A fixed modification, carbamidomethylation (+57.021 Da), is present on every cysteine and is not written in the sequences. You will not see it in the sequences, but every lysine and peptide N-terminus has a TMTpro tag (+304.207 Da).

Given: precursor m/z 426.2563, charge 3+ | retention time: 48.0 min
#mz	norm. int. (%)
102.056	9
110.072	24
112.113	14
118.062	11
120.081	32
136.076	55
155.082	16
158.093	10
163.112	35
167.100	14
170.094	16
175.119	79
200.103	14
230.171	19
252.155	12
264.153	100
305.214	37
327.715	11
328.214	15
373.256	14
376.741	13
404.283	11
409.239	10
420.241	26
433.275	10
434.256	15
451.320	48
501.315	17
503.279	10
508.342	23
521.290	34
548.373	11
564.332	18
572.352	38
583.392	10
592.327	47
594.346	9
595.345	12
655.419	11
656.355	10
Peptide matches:
- ESAIAQVVR - almost certain, 99%
PTMs: only the fixed ones
Chemical formula: C49[13C]7H98N14[15N]2O17
Calculated mass: 1275.7471 Da
Precursor error: -0.1 ppm
Measured neutral mass: 1275.747 Da
Order not fixed by the main ion series: none
Fragment assignments: 175.119 y1, 592.327 b3, 572.352 y5, 305.214 whole tag, 521.290 b2, 564.332 a3, 501.315 y4, 434.256 b1, 373.256 y3, 158.093 y1-17, 503.279 b2-18, 102.056 E immonium

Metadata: Taxonomy: Arabidopsis thaliana. Recorded for this sample: material: seedlings; medium: MS solid medium. Digestion of the proteins employed trypsin. MS/MS on Q Exactive HF, fragmentation by HCD.